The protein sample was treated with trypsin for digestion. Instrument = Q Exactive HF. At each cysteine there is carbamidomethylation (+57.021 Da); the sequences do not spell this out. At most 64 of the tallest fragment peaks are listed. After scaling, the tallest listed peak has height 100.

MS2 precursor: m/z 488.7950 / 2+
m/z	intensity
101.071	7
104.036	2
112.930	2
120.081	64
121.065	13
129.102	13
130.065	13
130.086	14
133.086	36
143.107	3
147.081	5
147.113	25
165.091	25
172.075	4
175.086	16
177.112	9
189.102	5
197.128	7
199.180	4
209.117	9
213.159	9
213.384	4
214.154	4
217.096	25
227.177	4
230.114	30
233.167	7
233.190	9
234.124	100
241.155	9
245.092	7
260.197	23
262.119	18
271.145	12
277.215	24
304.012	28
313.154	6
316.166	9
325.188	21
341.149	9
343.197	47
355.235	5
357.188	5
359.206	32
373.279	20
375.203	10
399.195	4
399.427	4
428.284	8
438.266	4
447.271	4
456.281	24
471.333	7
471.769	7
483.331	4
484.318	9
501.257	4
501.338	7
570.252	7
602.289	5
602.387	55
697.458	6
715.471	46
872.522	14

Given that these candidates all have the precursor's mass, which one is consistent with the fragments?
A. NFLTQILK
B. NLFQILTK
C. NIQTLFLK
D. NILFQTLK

A. The b and y ion matches total 8 for A, 3 for B, 2 for C and 2 for D.

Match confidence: 99%
Peak assignments:
- 234.124: a2
- 120.081: immonium F
- 602.387: y5
- 343.197: internal-LTQ
- 715.471: y6
- 230.114: internal-TQ
- 147.113: y1
- 456.281: internal-LTQI
- 260.197: y2
- 325.188: internal-LTQ-H2O
- 373.279: y3
- 262.119: b2
- 130.086: y1-NH3
- 129.102: y1-H2O
- 375.203: b3
- 484.318: y4-NH3
- 245.092: b2-NH3
- 101.071: immonium Q
- 501.338: y4
- 697.458: y6-H2O
- 357.188: b3-H2O
- 355.235: internal-QIL
- 227.177: internal-IL
- 483.331: y4-H2O
- 199.180: internal-IL-CO